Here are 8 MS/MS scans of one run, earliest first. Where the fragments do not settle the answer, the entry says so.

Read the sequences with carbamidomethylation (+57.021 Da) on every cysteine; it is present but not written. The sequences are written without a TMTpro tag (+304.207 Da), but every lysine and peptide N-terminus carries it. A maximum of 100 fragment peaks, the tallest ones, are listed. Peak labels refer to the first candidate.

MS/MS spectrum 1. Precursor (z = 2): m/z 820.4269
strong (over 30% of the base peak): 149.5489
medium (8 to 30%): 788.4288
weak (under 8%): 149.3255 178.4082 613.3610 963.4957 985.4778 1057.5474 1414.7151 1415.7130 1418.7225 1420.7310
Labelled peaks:
985.4778	b6
1057.5474	y7-CH4SO
788.4288	precursor-CH4SO²⁺
Peptide candidates:
#1 VDISEDGM[Oxidation]K and a sodium ion in place of a proton (+21.982 Da), position not fixed by the fragments | 40%
#2 anything else | 60%

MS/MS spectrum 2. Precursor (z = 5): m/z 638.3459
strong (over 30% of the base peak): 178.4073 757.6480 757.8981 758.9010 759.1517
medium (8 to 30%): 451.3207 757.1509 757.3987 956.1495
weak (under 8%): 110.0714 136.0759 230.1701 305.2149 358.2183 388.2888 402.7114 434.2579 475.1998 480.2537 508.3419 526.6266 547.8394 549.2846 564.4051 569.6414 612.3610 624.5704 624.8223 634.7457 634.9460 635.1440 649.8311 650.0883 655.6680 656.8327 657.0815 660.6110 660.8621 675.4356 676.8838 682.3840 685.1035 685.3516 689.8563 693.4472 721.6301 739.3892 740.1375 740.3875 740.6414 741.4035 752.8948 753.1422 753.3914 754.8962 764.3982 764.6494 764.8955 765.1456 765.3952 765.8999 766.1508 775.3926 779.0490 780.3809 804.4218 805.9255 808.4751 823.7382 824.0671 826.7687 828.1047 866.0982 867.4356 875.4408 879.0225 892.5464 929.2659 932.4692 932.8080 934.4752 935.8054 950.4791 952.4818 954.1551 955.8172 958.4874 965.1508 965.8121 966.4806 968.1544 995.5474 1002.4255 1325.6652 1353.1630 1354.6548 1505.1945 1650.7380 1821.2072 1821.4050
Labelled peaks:
451.3207	y1 +K
564.4051	y2 +I
693.4472	y3 +E
808.4751	y4 +D
480.2537	y5²⁺ +E[Cation:Na]
526.6266	y8³⁺ +GKE
569.6414	y9³⁺ +E
655.6680	y11³⁺ +EE
434.2579	b1 +E
549.2846	b2 +D
547.8394	b4²⁺ +LK
612.3610	b5²⁺ +E
676.8838	b6²⁺ +E
741.4035	b7²⁺ +E
805.9255	b8²⁺ +E
875.4408	b14³⁺
675.4356	y3-H2O
634.7457	precursor-H2O⁵⁺
634.9460	precursor-NH3⁵⁺
305.2149	tag ion
635.1440	precursor-NH3⁵⁺ M+1
Peptide candidates:
#1 EDLKEEEEGKEEDEIK, carrying a sodium ion in place of a proton (+21.982 Da) at an undetermined site | 40%
#2 anything else | 60%

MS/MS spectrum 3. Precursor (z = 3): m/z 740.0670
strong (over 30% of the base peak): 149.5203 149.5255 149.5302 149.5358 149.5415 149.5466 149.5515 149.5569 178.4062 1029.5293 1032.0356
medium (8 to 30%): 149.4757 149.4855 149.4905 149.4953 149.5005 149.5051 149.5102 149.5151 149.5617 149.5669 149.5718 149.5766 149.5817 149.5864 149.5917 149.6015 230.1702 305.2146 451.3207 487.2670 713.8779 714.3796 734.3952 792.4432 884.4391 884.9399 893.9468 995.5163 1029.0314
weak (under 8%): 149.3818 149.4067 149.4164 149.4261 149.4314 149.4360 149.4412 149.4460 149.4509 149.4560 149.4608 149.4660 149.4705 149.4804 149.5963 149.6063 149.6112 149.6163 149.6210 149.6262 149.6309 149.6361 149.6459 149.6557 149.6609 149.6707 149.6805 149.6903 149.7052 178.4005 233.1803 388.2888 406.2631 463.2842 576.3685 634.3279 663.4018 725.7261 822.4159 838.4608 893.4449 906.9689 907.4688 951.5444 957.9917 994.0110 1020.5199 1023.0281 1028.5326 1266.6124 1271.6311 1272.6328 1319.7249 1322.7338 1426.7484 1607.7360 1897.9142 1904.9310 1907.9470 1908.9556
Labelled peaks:
451.3207	y1 +K
487.2670	y6²⁺
1426.7484	y10
713.8779	y10²⁺
906.9689	y14²⁺
406.2631	b1 +T
463.2842	b2 +G
576.3685	b3 +L
663.4018	b4 +S
792.4432	b5 +E
734.3952	precursor-NH3³⁺
305.2146	tag ion
714.3796	y10²⁺ M+1
907.4688	y14²⁺ M+1
Peptide candidates:
#1 TGLSEPNLEIGTNDK, carrying a sodium ion in place of a proton (+21.982 Da) at an undetermined site | 30%
#2 anything else | 70%

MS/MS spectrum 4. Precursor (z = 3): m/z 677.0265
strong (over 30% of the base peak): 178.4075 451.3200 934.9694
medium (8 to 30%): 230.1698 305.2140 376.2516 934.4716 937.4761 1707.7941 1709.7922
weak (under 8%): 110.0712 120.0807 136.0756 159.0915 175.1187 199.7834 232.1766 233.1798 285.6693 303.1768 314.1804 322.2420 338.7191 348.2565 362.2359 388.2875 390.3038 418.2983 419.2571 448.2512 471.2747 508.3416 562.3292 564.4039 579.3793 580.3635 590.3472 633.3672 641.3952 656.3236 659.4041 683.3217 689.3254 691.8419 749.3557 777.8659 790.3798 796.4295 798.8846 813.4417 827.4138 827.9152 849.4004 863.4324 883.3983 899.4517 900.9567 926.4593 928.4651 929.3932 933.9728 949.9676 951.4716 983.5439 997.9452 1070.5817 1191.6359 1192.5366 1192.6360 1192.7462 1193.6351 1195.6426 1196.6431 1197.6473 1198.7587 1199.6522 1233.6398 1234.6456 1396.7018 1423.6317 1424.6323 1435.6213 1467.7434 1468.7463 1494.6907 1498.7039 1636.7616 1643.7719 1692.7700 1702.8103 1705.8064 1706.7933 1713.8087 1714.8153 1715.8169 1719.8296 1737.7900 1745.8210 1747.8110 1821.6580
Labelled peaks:
451.3200	y1 +K
813.4417	y4 +NPE[Cation:Na]
983.5439	y6 +AV
1070.5817	y7 +S
1233.6398	y8 +Y
1396.7018	y9 +Y
1467.7434	y10 +A
827.4138	y11²⁺ +W
376.2516	b1 +A
562.3292	b2 +W
633.3672	b3 +A
796.4295	b4 +Y
348.2565	a1
136.0756	Imm-Y
159.0915	Imm-W
305.2140	tag ion
1234.6456	y8 M+1
1468.7463	y10 M+1
Peptide candidates:
#1 AWAYYSAVNPEK + a sodium ion in place of a proton (+21.982 Da) (site open) | 90%
Taxon: Homo sapiens

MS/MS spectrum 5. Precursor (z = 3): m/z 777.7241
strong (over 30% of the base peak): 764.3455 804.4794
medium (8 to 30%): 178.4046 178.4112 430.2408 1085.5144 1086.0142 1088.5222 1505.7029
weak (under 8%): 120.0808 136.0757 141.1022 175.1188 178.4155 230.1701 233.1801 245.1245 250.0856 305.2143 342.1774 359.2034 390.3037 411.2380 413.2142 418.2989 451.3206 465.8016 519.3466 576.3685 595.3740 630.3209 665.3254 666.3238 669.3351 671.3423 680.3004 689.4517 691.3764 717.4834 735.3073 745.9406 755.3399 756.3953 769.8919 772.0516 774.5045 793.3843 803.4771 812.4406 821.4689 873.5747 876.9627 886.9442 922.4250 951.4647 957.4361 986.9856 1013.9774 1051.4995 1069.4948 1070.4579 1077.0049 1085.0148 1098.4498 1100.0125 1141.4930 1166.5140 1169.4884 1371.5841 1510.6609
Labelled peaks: nothing assigned
Peptide candidates: not identified

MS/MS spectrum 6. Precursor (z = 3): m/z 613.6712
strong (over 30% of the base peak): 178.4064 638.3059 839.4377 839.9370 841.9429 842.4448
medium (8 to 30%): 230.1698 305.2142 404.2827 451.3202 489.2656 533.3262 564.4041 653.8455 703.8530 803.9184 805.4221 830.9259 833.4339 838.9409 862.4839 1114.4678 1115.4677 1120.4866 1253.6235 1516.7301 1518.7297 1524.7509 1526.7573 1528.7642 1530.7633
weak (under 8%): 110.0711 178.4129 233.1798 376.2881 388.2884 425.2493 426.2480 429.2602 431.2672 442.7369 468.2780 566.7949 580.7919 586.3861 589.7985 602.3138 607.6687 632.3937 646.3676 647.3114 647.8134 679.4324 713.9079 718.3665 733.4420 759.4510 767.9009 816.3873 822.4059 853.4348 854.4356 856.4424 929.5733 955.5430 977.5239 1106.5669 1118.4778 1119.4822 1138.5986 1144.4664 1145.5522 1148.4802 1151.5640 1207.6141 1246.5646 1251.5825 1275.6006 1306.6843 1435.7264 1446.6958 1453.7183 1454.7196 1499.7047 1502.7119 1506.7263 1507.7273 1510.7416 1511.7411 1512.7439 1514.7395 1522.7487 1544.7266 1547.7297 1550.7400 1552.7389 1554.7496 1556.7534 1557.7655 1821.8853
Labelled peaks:
451.3202	y1 +K
564.4041	y2 +I
679.4324	y3 +D
977.5239	y5 +FE[Cation:Na]
489.2656	y5²⁺
1106.5669	y6 +E
1207.6141	y7 +T
1306.6843	y8 +V
653.8455	y8²⁺
1435.7264	y9 +E
718.3665	y9²⁺
404.2827	b1 +V
533.3262	b2 +E
632.3937	b3 +V
733.4420	b4 +T
862.4839	b5 +E
1275.6006	b8 +FE[Cation:Na]D
376.2881	a1
607.6687	precursor-H2O³⁺
305.2142	tag ion
Peptide candidates:
#1 VEVTEFEDIK, carrying a sodium ion in place of a proton (+21.982 Da) at an undetermined site | 90%

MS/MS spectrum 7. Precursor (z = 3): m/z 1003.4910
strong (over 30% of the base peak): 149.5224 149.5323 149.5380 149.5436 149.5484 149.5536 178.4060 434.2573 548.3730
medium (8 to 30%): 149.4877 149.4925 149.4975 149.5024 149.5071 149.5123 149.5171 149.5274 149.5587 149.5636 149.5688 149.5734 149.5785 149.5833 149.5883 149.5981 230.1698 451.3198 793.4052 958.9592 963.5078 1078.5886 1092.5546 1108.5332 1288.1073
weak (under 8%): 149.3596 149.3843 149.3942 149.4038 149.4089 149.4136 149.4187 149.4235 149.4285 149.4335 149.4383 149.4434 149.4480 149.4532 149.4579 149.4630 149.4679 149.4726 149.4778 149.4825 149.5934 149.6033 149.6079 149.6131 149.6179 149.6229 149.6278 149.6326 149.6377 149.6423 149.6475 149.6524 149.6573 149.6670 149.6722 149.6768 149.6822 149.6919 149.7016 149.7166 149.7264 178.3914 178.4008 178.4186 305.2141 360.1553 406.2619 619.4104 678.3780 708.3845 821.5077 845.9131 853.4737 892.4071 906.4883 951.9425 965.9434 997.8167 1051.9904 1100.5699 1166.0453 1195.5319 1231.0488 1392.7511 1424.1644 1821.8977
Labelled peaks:
451.3198	y1 +K
548.3730	y2 +P
619.4104	y3 +A
821.5077	y5 +TT
1078.5886	y7 +PC
958.9592	y15²⁺
1051.9904	y17²⁺ +GE
1108.5332	y18²⁺ +L
1166.0453	y19²⁺ +D
1288.1073	y21²⁺ +PF
434.2573	b1 +E
678.3780	b3 +PF
793.4052	b4 +D
906.4883	b5 +L
963.5078	b6 +G
1092.5546	b7 +E
406.2619	a1
997.8167	precursor-NH3³⁺
360.1553	int. PFD
305.2141	tag ion
Peptide candidates:
#1 EPFDLGEPEQSNGGFPCTTAPK plus a sodium ion in place of a proton (+21.982 Da), site not determined | 90%
Taxon: Homo sapiens

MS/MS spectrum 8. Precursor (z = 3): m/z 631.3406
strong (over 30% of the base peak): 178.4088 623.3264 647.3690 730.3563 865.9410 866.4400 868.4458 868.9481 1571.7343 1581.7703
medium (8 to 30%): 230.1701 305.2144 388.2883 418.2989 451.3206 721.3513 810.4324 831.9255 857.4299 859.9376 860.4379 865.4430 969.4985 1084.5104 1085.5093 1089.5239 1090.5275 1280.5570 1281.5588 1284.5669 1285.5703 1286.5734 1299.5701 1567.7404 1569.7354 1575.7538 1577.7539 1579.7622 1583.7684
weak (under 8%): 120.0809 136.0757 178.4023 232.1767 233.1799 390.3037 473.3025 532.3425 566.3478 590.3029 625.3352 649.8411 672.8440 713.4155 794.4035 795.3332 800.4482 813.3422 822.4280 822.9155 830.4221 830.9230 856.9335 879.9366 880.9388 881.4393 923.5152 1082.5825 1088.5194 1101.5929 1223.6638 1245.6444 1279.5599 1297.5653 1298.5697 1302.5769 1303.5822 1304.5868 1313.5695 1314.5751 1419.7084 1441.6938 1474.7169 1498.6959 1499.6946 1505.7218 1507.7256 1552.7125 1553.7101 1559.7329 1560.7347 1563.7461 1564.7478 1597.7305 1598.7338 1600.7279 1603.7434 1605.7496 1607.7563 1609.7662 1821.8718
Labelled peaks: nothing assigned
Peptide candidates: unidentified

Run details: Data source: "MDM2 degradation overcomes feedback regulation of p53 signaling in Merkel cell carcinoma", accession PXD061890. The sample derives from Homo sapiens. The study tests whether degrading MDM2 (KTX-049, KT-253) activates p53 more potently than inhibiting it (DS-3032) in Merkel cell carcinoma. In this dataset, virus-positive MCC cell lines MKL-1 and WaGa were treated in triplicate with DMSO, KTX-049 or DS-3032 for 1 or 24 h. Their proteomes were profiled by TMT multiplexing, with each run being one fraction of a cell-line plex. Proteins were proteolysed with trypsin. Spectra were recorded on Orbitrap Fusion Lumos using HCD fragmentation.